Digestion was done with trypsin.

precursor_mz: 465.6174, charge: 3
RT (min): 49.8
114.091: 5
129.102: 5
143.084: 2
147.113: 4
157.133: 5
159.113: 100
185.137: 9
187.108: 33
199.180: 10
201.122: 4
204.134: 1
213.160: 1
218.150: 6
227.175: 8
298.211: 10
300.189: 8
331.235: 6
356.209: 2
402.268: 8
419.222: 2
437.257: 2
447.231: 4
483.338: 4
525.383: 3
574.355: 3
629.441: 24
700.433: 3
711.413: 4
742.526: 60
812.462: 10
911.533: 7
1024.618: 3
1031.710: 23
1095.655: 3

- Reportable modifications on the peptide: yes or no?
  No, none.

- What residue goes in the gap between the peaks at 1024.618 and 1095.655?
  A residue mass of 71.037, that of alanine (A), matches the observed gap of 71.037.

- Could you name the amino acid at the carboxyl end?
  K, lysine.

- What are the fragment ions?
  147.113  y1
204.134  y2
574.355  y6
711.413  y7
356.209  y7^2
812.462  y8
911.533  y9
1024.618  y10
1095.655  y11
187.108  b2
300.189  b3
129.102  y1-H2O
159.113  a2
199.180  internal-IL-CO
201.122  internal-VT
213.160  internal-VI
227.175  internal-IL
298.211  internal-IAI

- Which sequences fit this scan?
  SVIAIVTHGILSGK
Confidence: 0.99

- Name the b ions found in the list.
  b2 and b3.

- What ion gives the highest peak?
  The m/z 159.113 peak is a2, meaning the first 2 residues (SV), charge 1+, minus CO.